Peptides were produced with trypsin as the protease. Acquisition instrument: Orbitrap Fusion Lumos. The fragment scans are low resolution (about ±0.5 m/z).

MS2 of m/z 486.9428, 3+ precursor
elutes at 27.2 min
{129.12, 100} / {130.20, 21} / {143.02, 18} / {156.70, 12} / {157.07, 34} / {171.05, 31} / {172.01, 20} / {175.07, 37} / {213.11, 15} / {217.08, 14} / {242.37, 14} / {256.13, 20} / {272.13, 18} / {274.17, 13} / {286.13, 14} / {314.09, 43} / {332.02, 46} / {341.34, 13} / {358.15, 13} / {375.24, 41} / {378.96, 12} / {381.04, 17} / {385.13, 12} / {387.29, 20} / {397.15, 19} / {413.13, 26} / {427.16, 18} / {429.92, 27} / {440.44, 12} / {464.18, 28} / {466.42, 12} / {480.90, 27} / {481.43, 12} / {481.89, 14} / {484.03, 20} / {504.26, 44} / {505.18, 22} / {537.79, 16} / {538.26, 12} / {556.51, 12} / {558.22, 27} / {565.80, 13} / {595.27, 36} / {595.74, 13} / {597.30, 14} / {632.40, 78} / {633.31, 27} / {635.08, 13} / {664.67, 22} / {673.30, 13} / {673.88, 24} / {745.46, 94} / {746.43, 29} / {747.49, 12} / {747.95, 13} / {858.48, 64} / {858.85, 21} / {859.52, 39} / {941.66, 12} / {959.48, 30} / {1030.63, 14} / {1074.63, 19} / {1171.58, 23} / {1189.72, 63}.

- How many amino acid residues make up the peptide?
  The peptide has 13 residues.

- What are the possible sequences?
  1. LGVDDTLIKETVR, probability 0.99

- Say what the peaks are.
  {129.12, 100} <?> / {130.20, 21} <?> / {143.02, 18} <a2> / {156.70, 12} <?> / {157.07, 34} <y1-H2O> / {171.05, 31} <b2> / {172.01, 20} <?> / {175.07, 37} <y1> / {213.11, 15} <?> / {217.08, 14} <?> / {242.37, 14} <?> / {256.13, 20} <y2-H2O> / {272.13, 18} <?> / {274.17, 13} <y2> / {286.13, 14} <?> / {314.09, 43} <?> / {332.02, 46} <?> / {341.34, 13} <?> / {358.15, 13} <y3-NH3 or b7++> / {375.24, 41} <y3> / {378.96, 12} <?> / {381.04, 17} <?> / {385.13, 12} <b4> / {387.29, 20} <?> / {397.15, 19} <?> / {413.13, 26} <?> / {427.16, 18} <?> / {429.92, 27} <y7++> / {440.44, 12} <?> / {464.18, 28} <?> / {466.42, 12} <?> / {480.90, 27} <?> / {481.43, 12} <?> / {481.89, 14} <?> / {484.03, 20} <?> / {504.26, 44} <y4> / {505.18, 22} <?> / {537.79, 16} <y9++> / {538.26, 12} <?> / {556.51, 12} <?> / {558.22, 27} <?> / {565.80, 13} <?> / {595.27, 36} <y10++> / {595.74, 13} <?> / {597.30, 14} <?> / {632.40, 78} <y5> / {633.31, 27} <y5 iso1> / {635.08, 13} <?> / {664.67, 22} <?> / {673.30, 13} <y12++> / {673.88, 24} <?> / {745.46, 94} <y6> / {746.43, 29} <y6 iso1> / {747.49, 12} <?> / {747.95, 13} <?> / {858.48, 64} <y7> / {858.85, 21} <?> / {859.52, 39} <?> / {941.66, 12} <?> / {959.48, 30} <y8> / {1030.63, 14} <?> / {1074.63, 19} <y9> / {1171.58, 23} <y10-H2O> / {1189.72, 63} <y10>.

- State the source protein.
  NAD(P)-binding domain-containing protein (CHLRE_06g279850v5, A0A2K3DPM9), residues 198 to 210.

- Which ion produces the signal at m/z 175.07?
  The peak at m/z 175.07 is assigned to y1, which represents the last residue (R), charge 1+.

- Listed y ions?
  y1, y2, y3, y4, y5, y6, y7, y8, y9, y10 and y12.

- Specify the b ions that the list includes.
  b2 and b4.